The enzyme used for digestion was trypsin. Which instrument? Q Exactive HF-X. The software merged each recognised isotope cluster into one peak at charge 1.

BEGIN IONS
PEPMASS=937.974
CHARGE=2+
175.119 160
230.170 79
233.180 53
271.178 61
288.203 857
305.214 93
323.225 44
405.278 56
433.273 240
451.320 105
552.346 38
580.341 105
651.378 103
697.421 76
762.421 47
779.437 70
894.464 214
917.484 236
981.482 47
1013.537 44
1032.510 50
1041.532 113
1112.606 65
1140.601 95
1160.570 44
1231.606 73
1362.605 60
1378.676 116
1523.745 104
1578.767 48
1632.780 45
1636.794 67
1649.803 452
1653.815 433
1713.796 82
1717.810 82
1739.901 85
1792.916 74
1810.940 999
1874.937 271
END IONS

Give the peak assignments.
y1 175.119
y2-NH3 271.178
y2 288.203
intact tag 305.214
a1 405.278
b1 433.273
a2 552.346
b2 580.341
b3 651.378
b4 779.437
b5 894.464
y8-CH4SO 917.484
y8 981.482
a6 1013.537
y9-CH4SO 1032.510
b6 1041.532
a7 1112.606
b7 1140.601
y10-CH4SO 1160.570
y11-CH4SO 1231.606
y12-CH4SO 1378.676
b11-CH4SO 1523.745
precursor 1874.937

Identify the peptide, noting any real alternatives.
[TMTpro]-QFAQDFVM[Oxidation]NADIR (confidence 99%)